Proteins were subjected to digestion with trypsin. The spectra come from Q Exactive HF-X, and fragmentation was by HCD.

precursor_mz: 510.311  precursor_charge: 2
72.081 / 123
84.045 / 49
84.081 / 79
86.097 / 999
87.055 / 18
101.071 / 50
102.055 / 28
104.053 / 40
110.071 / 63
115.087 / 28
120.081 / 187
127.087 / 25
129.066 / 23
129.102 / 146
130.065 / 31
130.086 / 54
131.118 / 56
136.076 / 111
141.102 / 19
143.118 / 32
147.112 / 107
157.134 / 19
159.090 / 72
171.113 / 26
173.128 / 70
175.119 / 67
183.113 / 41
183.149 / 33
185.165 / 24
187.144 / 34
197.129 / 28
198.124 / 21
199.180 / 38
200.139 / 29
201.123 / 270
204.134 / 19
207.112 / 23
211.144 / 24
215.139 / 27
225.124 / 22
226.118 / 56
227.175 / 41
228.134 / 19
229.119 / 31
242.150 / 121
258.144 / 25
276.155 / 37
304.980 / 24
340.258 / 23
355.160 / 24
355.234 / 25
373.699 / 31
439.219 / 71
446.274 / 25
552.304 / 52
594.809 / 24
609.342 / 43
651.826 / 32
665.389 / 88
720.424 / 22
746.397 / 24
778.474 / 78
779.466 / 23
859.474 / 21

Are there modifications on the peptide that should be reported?
No.

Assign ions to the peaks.
147.11: y1 +K; 276.16: y2 +E; 439.22: y3 +Y; 552.30: y4 +L; 665.39: y5 +L; 778.47: y6 +L; 129.07: b2 +AG; 242.15: b3 +I; 355.23: b4 +L; 129.10: y1-H2O; 130.09: y1-NH3; 258.14: y2-H2O; 101.07: a2; 143.12: GI-CO internal; 171.11: GI internal; 199.18: IL-CO internal; 227.18: IL internal; 340.26: ILL internal; 84.05: imm E-H2O; 84.08: imm K-NH3; 86.10: imm L/I; 102.06: imm E; 136.08: imm Y

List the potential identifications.
AGILLLYEK
Posterior probability: 99%

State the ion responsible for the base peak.
Peak m/z 86.097 -> imm L/I: the immonium ion of leucine or isoleucine.

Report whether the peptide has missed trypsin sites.
Missed cleavages: none.